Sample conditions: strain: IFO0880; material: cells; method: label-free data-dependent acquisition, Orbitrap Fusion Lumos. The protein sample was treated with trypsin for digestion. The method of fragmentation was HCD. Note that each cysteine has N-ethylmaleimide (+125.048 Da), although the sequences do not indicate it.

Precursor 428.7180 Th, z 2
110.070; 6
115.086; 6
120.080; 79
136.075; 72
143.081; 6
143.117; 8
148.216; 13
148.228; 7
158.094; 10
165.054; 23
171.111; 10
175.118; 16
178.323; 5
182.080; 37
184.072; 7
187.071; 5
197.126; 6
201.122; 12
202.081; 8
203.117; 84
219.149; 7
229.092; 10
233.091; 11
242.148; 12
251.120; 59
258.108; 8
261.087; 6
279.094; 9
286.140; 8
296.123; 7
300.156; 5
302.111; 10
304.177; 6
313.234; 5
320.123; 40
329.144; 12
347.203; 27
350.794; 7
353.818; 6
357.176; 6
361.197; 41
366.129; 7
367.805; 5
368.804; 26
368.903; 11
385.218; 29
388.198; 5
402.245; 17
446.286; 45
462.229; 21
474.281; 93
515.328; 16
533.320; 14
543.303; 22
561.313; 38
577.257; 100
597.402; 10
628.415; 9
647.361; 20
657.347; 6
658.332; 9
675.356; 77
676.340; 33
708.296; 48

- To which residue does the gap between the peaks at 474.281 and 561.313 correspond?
  The gap equals 87.032 and corresponds to serine (S), which has a residue mass of 87.032.

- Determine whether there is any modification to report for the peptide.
  No modification to report.

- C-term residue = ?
  It is tyrosine (Y).

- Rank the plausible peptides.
  RFGISNY - 0.95

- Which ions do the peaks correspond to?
  120.080 → imm(F)
136.075 → imm(Y)
182.080 → y1+
279.094 → y2-NH3+
296.123 → y2+
304.177 → b2+
361.197 → b3+
366.129 → y3-NH3+
446.286 → a4+
474.281 → b4+
533.320 → a5+
543.303 → b5-H2O+
561.313 → b5+
647.361 → a6+
657.347 → b6-H2O+
658.332 → b6-NH3+
675.356 → b6+

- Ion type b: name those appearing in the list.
  b2, b3, b4, b5 and b6.

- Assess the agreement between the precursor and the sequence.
  Referenced to the computed m/z of 428.7192, the error is -2.9 ppm.

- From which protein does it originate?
  Aldo-keto reductase (Rt10032_c01g0352, A0A511K8L2, Rhodotorula toruloides), residues 142 to 148; the same sequence is also encoded elsewhere (other genes: 2).

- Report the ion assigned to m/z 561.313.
  Ion b5+ is the peak at m/z 561.313: the first 5 residues (RFGIS), charge 1+.